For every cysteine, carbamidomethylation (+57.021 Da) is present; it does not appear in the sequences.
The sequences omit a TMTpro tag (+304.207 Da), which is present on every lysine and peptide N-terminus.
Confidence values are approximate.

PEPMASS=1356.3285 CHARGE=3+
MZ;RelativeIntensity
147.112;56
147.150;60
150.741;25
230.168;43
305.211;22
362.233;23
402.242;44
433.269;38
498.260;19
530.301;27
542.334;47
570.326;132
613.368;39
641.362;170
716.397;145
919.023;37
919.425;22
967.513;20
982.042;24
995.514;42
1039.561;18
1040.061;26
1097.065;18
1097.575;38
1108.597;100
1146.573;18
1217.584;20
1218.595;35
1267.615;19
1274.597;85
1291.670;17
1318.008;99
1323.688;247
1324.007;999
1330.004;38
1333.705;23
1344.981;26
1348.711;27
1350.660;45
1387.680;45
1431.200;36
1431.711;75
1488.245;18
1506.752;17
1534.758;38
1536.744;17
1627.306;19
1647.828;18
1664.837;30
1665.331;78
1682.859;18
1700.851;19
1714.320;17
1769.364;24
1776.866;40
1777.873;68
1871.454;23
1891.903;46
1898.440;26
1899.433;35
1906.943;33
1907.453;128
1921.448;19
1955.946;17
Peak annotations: {"402.24": "y4", "530.30": "y5", "716.40": "y7", "1217.58": "y12", "1274.60": "y13", "1387.68": "y14", "1534.76": "y15", "1647.83": "y16", "1776.87": "y17", "1891.90": "y18", "1536.74": "y26++", "362.23": "b1", "433.27": "b2", "570.33": "b3", "641.36": "b4", "995.51": "b7", "498.26": "b7++", "1108.60": "b8", "1333.71": "b10", "919.02": "b12++", "1431.20": "y25-H3PO4++", "1664.84": "y29-H3PO4++", "982.04": "b14-H3PO4++", "1039.56": "b15-H3PO4++", "1097.07": "b16-H3PO4++", "1291.67": "b19-H3PO4++", "1627.31": "b26-H3PO4++", "542.33": "a3", "613.37": "a4", "967.51": "a7", "1350.66": "parent-NH3+++", "305.21": "intact tag", "1040.06": "b15-H3PO4++ iso1", "1097.58": "b16-H3PO4++ iso1", "1431.71": "y25-H3PO4++ iso1", "1665.33": "y29-H3PO4++ iso1", "1777.87": "y17 iso1"}
Call: GAHAPQELPQAKGS[+79.9663]DDELFLGGSNQDSVQGLGR
Reliability: confident, 99%
Not ruled out: none found
Molecular formula: C158[13C]14H275N46[15N]4O61P | Error: -10.0 ppm | Intensity explained: 45% | Backbone bonds with an ion: 18 of 32 | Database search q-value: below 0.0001 | Protein match: Hypermethylated in cancer 2 protein (HIC2, Q96JB3) | Residues: 184-216 | Protein's organism: Homo sapiens | Order not fixed by the main ion series: P5-E7, P9-Q10, A11-K12, G13-D15, G22-D26, S27-V28, G30-R33

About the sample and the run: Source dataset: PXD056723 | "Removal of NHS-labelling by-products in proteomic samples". The study's record names Homo sapiens and Bos taurus. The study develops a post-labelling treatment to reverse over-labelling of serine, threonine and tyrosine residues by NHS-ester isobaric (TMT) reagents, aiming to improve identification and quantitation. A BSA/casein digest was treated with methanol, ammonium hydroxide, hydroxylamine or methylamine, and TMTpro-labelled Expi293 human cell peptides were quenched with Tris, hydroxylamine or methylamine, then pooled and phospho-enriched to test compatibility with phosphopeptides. Recorded for this sample: strain: Expi293; material: cell line tryptic peptides; treatment: pooled quench conditions; extract: phosphopeptide enriched (Zr IMAC); pooled channels: Tris, hydroxylamine, methylamine quench. Digested with trypsin. Spectra from Orbitrap Ascend, fragmentation method HCD.